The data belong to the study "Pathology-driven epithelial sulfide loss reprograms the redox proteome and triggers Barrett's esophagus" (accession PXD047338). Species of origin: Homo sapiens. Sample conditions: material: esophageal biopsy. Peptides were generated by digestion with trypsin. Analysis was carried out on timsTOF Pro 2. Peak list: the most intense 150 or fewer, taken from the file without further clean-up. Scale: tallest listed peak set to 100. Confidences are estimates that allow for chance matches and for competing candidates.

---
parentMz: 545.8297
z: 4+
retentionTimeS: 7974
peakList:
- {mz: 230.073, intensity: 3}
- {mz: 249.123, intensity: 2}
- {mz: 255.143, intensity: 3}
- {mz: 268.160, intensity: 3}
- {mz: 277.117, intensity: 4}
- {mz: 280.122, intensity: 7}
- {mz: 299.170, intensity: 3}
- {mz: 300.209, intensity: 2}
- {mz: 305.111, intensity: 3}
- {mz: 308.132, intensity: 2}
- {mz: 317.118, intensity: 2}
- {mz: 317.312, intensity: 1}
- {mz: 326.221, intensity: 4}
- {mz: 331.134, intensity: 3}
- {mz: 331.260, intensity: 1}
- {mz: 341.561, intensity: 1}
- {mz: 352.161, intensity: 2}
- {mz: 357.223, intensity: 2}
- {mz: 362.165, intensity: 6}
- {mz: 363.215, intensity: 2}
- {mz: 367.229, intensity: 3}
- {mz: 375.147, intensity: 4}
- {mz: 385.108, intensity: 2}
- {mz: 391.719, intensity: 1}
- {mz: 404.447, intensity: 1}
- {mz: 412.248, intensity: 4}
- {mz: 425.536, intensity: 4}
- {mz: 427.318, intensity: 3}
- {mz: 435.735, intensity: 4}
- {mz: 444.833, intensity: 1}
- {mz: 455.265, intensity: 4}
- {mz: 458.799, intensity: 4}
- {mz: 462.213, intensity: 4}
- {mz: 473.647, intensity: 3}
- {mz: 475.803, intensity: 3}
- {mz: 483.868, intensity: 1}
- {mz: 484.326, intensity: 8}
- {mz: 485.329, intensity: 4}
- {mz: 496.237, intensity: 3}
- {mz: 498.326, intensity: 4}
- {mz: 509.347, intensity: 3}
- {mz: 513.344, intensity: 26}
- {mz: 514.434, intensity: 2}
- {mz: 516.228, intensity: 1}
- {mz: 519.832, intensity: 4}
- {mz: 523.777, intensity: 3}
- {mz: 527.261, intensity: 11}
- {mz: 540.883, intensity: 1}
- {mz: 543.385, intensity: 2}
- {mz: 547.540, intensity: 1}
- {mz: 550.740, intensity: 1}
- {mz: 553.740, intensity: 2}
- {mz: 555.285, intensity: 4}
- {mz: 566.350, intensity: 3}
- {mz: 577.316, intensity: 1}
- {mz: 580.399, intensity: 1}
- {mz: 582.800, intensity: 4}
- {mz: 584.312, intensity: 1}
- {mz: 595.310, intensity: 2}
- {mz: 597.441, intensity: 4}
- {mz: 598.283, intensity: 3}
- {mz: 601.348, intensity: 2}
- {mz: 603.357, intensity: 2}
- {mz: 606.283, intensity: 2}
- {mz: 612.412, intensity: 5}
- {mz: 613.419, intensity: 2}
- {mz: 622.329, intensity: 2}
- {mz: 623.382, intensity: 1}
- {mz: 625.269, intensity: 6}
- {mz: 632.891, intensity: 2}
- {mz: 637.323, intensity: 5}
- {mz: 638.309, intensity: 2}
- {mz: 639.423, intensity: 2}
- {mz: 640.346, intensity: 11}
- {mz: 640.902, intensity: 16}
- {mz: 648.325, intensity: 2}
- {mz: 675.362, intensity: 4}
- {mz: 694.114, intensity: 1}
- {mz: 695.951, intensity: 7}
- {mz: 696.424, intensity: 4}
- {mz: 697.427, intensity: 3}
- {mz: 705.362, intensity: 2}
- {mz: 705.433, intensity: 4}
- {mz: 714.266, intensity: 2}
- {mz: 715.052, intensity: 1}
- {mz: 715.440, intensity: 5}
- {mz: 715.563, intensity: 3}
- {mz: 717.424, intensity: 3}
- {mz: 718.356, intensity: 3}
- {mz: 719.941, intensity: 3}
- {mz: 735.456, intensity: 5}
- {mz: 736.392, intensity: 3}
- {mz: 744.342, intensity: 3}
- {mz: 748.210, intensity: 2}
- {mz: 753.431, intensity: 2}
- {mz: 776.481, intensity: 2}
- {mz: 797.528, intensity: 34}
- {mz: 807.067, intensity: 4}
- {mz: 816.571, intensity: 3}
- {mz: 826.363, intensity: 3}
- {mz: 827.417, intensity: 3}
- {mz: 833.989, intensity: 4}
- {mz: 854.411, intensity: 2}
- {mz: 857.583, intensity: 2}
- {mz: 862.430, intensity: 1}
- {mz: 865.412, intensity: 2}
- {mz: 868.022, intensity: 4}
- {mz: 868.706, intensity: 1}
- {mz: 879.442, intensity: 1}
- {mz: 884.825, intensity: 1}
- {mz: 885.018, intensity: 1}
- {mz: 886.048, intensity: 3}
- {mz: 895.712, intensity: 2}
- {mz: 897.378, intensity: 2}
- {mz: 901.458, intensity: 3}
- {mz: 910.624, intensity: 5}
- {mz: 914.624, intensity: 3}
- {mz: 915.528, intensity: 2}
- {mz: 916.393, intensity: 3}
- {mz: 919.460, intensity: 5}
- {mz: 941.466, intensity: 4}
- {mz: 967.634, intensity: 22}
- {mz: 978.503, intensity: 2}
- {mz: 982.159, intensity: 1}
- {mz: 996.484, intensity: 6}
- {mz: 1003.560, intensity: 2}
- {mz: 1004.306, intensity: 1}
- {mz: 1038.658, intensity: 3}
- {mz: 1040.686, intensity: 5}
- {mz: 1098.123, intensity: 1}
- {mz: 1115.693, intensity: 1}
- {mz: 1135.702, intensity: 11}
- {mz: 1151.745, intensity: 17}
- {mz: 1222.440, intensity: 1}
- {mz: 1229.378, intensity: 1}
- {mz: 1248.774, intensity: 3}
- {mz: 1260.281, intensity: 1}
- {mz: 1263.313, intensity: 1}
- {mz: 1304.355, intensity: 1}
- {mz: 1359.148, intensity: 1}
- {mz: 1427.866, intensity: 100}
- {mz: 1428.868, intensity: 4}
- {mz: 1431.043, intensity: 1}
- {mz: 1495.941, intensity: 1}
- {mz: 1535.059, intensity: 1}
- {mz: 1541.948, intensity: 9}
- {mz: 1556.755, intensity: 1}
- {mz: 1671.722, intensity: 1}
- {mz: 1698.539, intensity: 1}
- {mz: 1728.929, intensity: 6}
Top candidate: ANLINNIFELAGLGKVPLKR [firm, 99%]
Mods: none | Elemental formula: C100H170N28O26 | Share of listed intensity explained: 47% | Bonds covered: 12 of 19 | Protein match: Leucyl-cystinyl aminopeptidase (LNPEP, Q9UIQ6) | Protein positions: 729-748 | Protein's organism: Homo sapiens
Peaks accounted for:
513.34	y4
612.41	y5
797.53	y7
910.62	y8
967.63	y9
484.33	y9^2
1038.66	y10
519.83	y10^2
1151.75	y11
640.90	y12^2
1427.87	y13
885.02	y16^2
299.17	b3
412.25	b4
640.35	b6
753.43	b7
475.80	y9-NH3^2
705.43	y13-H2O^2
622.33	b6-H2O
736.39	b7-NH3
249.12	FE-CO internal
277.12	FE internal
613.42	y5 isotope
1428.87	y13 isotope